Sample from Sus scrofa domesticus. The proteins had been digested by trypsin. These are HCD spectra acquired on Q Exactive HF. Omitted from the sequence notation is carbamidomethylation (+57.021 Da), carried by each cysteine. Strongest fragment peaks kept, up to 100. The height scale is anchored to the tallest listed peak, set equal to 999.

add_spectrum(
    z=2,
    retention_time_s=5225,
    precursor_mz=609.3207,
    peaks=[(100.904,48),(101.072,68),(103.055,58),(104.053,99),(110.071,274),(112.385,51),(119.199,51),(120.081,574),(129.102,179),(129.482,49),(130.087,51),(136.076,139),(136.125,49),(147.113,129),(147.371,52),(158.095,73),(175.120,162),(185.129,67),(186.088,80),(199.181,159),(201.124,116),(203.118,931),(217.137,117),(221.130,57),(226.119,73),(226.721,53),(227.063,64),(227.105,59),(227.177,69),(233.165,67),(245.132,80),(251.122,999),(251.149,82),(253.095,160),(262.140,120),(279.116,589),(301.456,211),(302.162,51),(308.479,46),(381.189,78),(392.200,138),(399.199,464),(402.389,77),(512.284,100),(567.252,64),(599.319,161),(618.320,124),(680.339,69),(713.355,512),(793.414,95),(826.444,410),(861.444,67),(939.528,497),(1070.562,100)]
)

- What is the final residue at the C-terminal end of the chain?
  The residue is lysine (K).

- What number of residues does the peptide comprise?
  A total of 10 residues.

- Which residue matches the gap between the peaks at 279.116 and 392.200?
  A difference of 113.084 is observed; it matches leucine or isoleucine (L/I), residue mass 113.084.

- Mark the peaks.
  - 147.113: y1
- 262.140: y2
- 399.199: y3
- 512.284: y4
- 599.319: y5
- 713.355: y6
- 826.444: y7
- 939.528: y8
- 1070.562: y9
- 279.116: b2
- 392.200: b3
- 129.102: y1-H2O
- 130.087: y1-NH3
- 381.189: y3-H2O
- 251.122: a2
- 199.181: internal-LI-CO
- 201.124: internal-SL
- 217.137: internal-ML-CO
- 227.177: internal-LI
- 245.132: internal-ML
- 251.149: internal-LH
- 253.095: internal-HD
- 104.053: immonium M
- 110.071: immonium H
- 120.081: immonium F

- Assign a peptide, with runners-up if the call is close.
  {"FMLINSLHDK": "very strong"}

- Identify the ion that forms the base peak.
  Assignment for m/z 251.122: a2, i.e. the first 2 residues (FM), charge 1+, minus CO.